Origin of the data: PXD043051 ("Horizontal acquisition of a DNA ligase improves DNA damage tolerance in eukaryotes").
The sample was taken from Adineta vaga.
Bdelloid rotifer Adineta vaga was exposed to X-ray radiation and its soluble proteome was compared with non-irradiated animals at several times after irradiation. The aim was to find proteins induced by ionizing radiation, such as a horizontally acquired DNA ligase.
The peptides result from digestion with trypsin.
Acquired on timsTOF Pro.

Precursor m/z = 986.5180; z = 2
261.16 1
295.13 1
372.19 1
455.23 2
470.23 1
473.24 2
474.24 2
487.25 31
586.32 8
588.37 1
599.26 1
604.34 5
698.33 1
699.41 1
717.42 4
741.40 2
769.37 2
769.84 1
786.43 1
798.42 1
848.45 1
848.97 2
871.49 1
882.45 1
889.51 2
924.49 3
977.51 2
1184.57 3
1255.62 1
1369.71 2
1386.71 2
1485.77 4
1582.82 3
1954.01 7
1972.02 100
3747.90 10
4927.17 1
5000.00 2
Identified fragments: 261.16 [y2]; 487.25 [y4]; 586.32 [y5]; 786.43 [y7]; 1184.57 [y10]; 1255.62 [y11]; 741.40 [y13^2]; 848.45 [y15^2]; 604.34 [b5]; 717.42 [b6]; 889.51 [b8]; 1386.71 [b12]; 1485.77 [b13]; 1582.82 [b14]; 470.23 [y4-NH3]; 372.19 [b3-H2O]; 473.24 [b4-H2O]; 699.41 [b6-H2O]; 871.49 [b8-H2O]; 977.51 [p-H2O^2]; 1972.02 [p]
Top candidate: EFLTLLATC[+57.0215]HTVVPENK (confidence 99%)
Modified residues: carbamidomethylation on C9
Molecular formula: C88H142N22O27S
Error: +4.0 ppm
Matched intensity: 82%
Bonds covered: 11 of 16
Measured neutral mass: 1971.021 Da
Residues whose order the peaks leave open: E1-F2, L3-T4, C9-H10, T11-V12, N16-K17